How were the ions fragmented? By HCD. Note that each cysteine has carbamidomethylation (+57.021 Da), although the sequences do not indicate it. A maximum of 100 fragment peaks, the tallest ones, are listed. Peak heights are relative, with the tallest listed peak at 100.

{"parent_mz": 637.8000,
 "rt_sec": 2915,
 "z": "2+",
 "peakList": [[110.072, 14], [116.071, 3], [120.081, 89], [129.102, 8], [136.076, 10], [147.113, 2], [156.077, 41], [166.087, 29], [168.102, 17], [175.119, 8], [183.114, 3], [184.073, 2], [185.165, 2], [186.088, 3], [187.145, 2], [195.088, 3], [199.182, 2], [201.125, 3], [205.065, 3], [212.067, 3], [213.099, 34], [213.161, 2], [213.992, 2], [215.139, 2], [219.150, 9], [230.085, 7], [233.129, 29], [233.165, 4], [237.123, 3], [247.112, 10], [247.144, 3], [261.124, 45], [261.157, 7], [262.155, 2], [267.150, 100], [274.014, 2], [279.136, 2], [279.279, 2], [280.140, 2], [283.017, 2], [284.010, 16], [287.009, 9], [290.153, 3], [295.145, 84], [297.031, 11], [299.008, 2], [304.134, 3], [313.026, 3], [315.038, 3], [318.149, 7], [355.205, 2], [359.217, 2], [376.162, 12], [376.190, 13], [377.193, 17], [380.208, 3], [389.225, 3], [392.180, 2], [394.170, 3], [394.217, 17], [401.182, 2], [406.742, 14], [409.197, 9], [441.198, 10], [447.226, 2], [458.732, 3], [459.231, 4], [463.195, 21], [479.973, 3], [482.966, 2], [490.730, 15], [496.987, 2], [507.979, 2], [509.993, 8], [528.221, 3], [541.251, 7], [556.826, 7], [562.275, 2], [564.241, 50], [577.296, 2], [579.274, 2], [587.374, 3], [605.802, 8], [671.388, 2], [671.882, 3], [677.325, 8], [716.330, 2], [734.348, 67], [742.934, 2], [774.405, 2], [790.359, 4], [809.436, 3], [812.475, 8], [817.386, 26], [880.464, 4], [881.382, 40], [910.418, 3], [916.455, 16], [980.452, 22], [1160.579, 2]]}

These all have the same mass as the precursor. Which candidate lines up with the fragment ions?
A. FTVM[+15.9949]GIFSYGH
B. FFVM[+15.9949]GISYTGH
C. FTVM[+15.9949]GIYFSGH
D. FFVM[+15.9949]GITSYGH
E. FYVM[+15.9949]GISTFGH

Which one? D, FFVM[+15.9949]GITSYGH. b and y ions matched in the spectrum: 4 for A, 12 for B, 2 for C, 14 for D and 2 for E.

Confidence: 99%
Fragment assignments: 110.072 -> imm(H), 120.081 -> imm(F), 136.076 -> imm(Y), 156.077 -> y1, 187.145 -> int IT-28, 195.088 -> y2-18, 205.065 -> int M[+15.9949]G, 213.099 -> y2, 215.139 -> int IT, 219.150 -> int FV-28, 247.112 -> int VM[+15.9949], 247.144 -> int FV, 267.150 -> a2, 295.145 -> b2, 304.134 -> int VM[+15.9949]G, 318.149 -> int M[+15.9949]GI, 376.162 -> y3, 394.217 -> b3, 409.197 -> y8-64^2, 441.198 -> y8^2, 458.732 -> y9-64^2, 459.231 -> y9-64^2 iso1, 463.195 -> y4, 490.730 -> y9^2, 541.251 -> b4, 564.241 -> y5, 605.802 -> prec-64^2, 677.325 -> y6, 716.330 -> y7-18, 734.348 -> y7, 817.386 -> y8-64, 881.382 -> y8, 916.455 -> y9-64, 980.452 -> y9